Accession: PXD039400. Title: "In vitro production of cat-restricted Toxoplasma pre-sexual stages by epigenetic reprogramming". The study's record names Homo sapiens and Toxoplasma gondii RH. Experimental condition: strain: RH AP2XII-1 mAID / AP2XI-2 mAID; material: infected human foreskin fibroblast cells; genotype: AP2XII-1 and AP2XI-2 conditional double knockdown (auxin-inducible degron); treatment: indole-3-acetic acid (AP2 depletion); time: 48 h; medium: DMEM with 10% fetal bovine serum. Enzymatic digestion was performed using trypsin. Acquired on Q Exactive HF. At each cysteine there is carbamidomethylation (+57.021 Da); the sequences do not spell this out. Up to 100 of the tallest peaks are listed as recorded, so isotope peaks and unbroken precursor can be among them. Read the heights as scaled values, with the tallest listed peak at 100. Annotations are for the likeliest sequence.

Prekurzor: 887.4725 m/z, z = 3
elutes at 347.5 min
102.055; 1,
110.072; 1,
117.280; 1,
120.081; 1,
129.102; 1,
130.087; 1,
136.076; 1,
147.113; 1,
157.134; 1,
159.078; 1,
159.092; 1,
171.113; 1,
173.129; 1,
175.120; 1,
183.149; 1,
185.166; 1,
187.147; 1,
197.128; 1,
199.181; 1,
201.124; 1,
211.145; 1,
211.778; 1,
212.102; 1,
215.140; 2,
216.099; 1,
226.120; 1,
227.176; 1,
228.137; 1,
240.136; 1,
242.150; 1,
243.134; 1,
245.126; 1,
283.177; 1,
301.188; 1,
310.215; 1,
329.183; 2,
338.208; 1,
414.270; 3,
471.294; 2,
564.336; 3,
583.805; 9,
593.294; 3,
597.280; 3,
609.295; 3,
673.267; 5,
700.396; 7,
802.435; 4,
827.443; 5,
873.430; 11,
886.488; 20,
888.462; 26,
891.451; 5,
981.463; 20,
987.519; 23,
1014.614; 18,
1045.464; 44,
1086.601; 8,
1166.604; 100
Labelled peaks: y22²⁺ = 1166.604; y9 = 987.519; y10 = 1086.601; y7 = 700.396; y4 = 414.270; y5 = 471.294; b4 = 329.183; int(IE-CO) = 215.140; int(IE) = 243.134; immonium F = 120.081; y1-H2O = 129.102; int(LI-CO) = 199.181; int(SL) = 201.124; a4 = 301.188; immonium W = 159.092; y1 = 147.113; int(LI) = 227.176; b3 = 216.099; int(SL-CO) = 173.129; int(AV) = 171.113; y1-NH3 = 130.087; immonium E = 102.055
Interpretation: AGSLIEGVESAGKDFLVWTTQGPAVK
How sure: 0.60
Neutral mass: 2659.396 Da